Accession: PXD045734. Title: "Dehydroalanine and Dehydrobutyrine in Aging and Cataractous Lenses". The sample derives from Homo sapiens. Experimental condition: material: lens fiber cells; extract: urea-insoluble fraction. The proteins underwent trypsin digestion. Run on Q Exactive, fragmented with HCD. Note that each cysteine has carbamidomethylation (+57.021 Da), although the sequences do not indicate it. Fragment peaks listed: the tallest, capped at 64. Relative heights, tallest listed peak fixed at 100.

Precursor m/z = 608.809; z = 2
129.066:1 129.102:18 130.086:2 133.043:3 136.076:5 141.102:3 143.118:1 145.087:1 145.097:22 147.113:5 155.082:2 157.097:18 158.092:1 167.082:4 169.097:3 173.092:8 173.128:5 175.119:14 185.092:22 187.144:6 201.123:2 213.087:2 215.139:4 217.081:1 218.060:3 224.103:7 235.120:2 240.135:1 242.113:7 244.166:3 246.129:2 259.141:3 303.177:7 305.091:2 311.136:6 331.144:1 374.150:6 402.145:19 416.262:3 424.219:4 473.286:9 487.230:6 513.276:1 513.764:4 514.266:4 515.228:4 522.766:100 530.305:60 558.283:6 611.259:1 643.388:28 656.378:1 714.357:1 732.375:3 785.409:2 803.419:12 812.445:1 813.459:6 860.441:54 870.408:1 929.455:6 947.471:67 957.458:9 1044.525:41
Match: TAPSGCIGGLGAR
Posterior probability: 99%
Elemental formula: C49H85N17O17S
Calculated monoisotopic mass: 1215.6030 Da
Bond coverage: 11 of 12
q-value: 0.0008
Organism: Homo sapiens
Assignments: internal GA at 129.066; immonium C(cam) at 133.043; internal AP-CO at 141.102; a(2) at 145.097; b(2)-H2O at 155.082; internal PS-CO at 157.097; y(1)-NH3 at 158.092; internal PS-H2O at 167.082; internal AP at 169.097; b(2) at 173.092; y(1) at 175.119; internal PS at 185.092; internal GC at 218.060; internal PSG-H2O at 224.103; internal PSG at 242.113; y(3) at 303.177; internal SGC at 305.091; internal GCI at 331.144; internal PSGC at 402.145; y(4) at 416.262; y(5) at 473.286; y(6)-NH3 at 513.276; y(11)-H2O++ at 513.764; y(11)-H2O++ isotope at 514.266; internal PSGCI at 515.228; y(11)++ at 522.766; y(6) at 530.305; y(12)++ at 558.283; y(7) at 643.388; y(8) at 803.419; y(9) at 860.441; y(10)-H2O at 929.455; y(10) at 947.471; y(11) at 1044.525